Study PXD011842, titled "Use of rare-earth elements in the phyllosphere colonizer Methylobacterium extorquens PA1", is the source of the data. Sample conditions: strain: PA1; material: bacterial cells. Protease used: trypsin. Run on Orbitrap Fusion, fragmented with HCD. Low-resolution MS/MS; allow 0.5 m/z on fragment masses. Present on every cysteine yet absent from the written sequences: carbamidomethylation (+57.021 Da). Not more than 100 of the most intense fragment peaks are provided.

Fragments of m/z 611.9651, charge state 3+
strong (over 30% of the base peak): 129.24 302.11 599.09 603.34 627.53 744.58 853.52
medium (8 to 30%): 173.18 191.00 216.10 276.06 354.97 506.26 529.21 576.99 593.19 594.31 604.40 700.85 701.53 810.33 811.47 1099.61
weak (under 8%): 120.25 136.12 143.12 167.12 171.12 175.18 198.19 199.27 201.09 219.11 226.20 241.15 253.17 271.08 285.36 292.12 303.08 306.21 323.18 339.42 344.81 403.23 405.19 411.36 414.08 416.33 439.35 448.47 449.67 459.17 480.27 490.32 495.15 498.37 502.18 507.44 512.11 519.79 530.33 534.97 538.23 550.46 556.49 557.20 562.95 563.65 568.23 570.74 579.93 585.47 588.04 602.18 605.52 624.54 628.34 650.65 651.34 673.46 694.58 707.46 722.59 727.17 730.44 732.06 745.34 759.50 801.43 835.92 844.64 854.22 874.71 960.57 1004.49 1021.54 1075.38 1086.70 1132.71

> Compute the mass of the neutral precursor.
Subtract 1.00728 from the m/z and multiply the result by 3: 1832.873 Da.

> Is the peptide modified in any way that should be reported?
No.

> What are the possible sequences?
GASMSFGPPKDGVPTETR
Chance of being right: 0.99

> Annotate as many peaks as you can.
[(129.24, "b_2"), (175.18, "y_1"), (216.10, "b_3"), (276.06, "y_2"), (302.11, "y_5²⁺"), (405.19, "y_3"), (506.26, "y_4"), (529.21, "b_11-H2O²⁺"), (538.23, "b_11²⁺"), (550.46, "y_10²⁺"), (593.19, "y_17³⁺"), (599.09, "y_11²⁺"), (603.34, "y_5"), (604.40, "y_5 iso1"), (627.53, "y_12²⁺"), (700.85, "y_13²⁺"), (744.58, "y_14²⁺"), (759.50, "y_7"), (810.33, "y_15²⁺"), (853.52, "y_16²⁺"), (960.57, "b_10"), (1099.61, "y_10")]

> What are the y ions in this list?
y1, y2, y3, y4, y5, y7, y10, y11, y12, y13, y14, y15, y16 and y17.